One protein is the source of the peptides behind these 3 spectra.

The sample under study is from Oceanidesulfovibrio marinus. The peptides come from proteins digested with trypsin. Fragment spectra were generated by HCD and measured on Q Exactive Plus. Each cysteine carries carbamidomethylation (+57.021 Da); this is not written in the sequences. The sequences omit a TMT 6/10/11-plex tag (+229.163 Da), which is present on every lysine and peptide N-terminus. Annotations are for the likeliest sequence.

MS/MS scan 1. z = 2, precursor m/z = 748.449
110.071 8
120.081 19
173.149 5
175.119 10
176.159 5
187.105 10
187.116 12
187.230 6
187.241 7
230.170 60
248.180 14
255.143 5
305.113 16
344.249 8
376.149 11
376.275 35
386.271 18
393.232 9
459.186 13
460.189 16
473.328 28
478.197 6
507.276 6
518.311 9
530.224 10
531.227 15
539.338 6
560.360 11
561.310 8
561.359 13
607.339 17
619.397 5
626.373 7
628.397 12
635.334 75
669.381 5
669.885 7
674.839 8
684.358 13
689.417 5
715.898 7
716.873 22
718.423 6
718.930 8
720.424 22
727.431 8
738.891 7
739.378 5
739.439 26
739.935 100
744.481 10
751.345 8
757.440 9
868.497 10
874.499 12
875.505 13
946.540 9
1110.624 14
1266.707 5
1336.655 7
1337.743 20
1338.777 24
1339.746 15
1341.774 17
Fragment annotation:
mz,ion
376.28,y1 +K
539.34,y2 +Y
626.37,y3 +S
868.50,y5 +EL
1110.62,y7 +LE
386.27,b1 +R
628.40,b3 +LE
757.44,b4 +E
739.44,parent-H2O++
739.94,parent-NH3++
230.17,intact tag
ID: RLEELSYK
Certainty: high, 99%

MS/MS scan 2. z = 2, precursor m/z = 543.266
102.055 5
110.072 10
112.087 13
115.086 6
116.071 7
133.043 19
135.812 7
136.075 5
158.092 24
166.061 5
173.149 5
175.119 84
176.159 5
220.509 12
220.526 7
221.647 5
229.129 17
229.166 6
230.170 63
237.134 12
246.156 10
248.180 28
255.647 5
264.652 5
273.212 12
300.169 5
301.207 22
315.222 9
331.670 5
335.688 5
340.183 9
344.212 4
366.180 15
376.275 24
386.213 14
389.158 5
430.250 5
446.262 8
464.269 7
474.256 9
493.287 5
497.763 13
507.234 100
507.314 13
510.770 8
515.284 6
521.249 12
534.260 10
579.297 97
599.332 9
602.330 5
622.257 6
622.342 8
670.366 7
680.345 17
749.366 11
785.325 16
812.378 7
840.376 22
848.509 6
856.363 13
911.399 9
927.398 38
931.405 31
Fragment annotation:
mz,ion
175.12,y1 +R
246.16,y2 +A
507.23,y4 +TC
622.26,y5 +D
785.33,y6 +Y
301.21,b1 +A
464.27,b2 +Y
579.30,b3 +D
680.35,b4 +T
840.38,b5 +C
158.09,y1-NH3
229.13,y2-NH3
389.16,y3-NH3
446.26,b2-H2O
273.21,a1
812.38,a5
534.26,parent-H2O++
112.09,imm. R-NH3
133.04,imm. C(cam)
136.08,imm. Y
230.17,intact tag
ID: AYDTCAR
Certainty: high, 99%

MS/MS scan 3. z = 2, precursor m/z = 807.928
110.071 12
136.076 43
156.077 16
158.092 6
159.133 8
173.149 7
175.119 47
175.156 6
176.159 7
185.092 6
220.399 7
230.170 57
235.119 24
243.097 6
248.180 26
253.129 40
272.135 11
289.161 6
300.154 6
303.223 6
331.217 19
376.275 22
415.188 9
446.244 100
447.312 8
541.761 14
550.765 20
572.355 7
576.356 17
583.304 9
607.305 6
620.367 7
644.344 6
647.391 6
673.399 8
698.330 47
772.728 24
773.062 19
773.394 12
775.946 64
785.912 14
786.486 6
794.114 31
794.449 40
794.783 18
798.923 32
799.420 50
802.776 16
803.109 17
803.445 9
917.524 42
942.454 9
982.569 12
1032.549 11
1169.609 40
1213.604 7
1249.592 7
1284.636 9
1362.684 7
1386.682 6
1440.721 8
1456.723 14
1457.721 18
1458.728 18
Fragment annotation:
mz,ion
175.12,y1 +R
289.16,y2 +N
572.36,y5 +GLL
673.40,y6 +T
786.49,y7 +L
917.52,y8 +M
1032.55,y9 +D
1169.61,y10 +H
1284.64,y11 +D
331.22,b1 +T
446.24,b2 +D
583.30,b3 +H
698.33,b4 +D
942.45,b6 +ML
550.77,b8++ +TG
1213.60,b9 +L
607.31,b9++
1440.72,b11 +LN
158.09,y1-NH3
272.14,y2-NH3
541.76,b8-H2O++
303.22,a1
798.92,parent-H2O++
799.42,parent-NH3++
110.07,imm. H
230.17,intact tag
ID: TDHDMLTGLLNR
Certainty: high, 99%

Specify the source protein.
diguanylate cyclase (DQK91_20835, A0A6P1ZAX4).

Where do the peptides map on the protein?
RLEELSYK (115-122), TDHDMLTGLLNR (123-134), AYDTCAR (194-200).

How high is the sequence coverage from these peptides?
Of 310 residues, they cover 27 (9%).